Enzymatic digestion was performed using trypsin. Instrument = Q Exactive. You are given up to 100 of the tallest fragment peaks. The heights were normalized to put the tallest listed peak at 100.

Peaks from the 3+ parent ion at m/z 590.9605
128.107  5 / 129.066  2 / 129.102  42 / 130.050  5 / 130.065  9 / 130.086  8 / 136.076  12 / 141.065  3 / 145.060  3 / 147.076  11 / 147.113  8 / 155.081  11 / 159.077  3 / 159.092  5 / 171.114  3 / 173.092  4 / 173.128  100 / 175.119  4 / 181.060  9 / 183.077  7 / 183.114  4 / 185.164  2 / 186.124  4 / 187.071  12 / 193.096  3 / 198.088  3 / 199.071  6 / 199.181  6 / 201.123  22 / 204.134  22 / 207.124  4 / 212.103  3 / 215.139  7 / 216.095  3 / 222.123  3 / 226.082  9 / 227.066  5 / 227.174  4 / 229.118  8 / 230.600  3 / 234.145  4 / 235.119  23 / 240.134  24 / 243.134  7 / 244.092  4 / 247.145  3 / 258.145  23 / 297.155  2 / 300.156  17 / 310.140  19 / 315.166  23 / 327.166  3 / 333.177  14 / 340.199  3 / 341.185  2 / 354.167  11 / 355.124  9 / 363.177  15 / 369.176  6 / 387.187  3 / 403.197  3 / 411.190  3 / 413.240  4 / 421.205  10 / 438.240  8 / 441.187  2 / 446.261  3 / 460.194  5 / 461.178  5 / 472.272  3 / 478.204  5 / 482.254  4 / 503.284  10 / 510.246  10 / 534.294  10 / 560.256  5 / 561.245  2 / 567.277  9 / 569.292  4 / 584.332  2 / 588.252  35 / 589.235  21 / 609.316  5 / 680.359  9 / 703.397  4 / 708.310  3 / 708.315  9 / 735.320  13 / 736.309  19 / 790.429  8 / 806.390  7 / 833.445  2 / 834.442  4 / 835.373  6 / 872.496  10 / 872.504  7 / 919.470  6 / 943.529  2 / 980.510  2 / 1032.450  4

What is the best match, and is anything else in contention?
QDPHQFVESLSGIEGK
ID confidence: 99%

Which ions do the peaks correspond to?
- 129.102: y1-H2O
- 130.086: y1-NH3
- 147.113: y1
- 186.124: y2-H2O
- 204.134: y2
- 216.095: a2
- 226.082: b2-H2O
- 227.066: b2-NH3
- 230.600: b4-H2O++
- 244.092: b2
- 300.156: internal-GIE
- 315.166: y3-H2O
- 333.177: y3
- 363.177: internal-PHQ
- 446.261: y4
- 460.194: b4-H2O
- 461.178: b4-NH3
- 478.204: b4
- 503.284: y5
- 510.246: internal-PHQF
- 588.252: b5-H2O
- 589.235: b5-NH3
- 609.316: internal-PHQFV
- 703.397: y7
- 735.320: b6-H2O
- 736.309: b6-NH3
- 790.429: y8
- 835.373: b7-NH3
- 919.470: y9
Probable co-eluting peptide: SIGELIEKYQ (2+), giving y1 147.076, b2 201.123, b3 258.145, y2 310.140, b4 387.187, y4 567.277, y5 680.359